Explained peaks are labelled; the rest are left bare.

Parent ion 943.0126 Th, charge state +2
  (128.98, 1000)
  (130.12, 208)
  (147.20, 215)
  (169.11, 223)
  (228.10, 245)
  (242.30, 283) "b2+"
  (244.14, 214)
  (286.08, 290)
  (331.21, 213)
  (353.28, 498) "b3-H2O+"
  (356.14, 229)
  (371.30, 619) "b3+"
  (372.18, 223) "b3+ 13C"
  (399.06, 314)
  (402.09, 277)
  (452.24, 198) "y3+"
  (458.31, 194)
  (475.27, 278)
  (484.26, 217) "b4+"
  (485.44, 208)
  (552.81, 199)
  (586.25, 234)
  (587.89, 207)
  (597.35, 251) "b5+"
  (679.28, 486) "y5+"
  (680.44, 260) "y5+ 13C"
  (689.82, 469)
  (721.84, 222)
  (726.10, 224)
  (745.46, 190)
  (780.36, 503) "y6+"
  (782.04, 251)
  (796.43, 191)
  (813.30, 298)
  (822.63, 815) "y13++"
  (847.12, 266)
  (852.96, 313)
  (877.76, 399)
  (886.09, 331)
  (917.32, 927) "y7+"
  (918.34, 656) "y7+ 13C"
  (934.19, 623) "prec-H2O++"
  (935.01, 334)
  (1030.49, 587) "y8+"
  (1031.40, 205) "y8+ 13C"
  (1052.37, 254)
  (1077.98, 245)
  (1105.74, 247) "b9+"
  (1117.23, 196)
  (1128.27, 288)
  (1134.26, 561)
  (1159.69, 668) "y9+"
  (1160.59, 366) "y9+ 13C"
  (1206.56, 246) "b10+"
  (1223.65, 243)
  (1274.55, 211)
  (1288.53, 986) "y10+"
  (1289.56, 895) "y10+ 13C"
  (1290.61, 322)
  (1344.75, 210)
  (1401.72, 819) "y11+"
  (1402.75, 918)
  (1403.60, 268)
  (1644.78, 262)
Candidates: {"LKEILEEIHTNLYNR": 0.99}
Modified residues: none
Matched intensity: 49%
Precursor neutral mass: 1884.011 Da

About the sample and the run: The sample comes from Xenopus laevis. Conditions of this sample: material: egg extract; extract: biotinylated H3.3 N-terminal tail peptide pull-down, streptavidin beads. The peptides come from proteins digested with trypsin. Spectra were recorded on Orbitrap Fusion using HCD fragmentation. Low-resolution MS/MS; allow 0.5 m/z on fragment masses.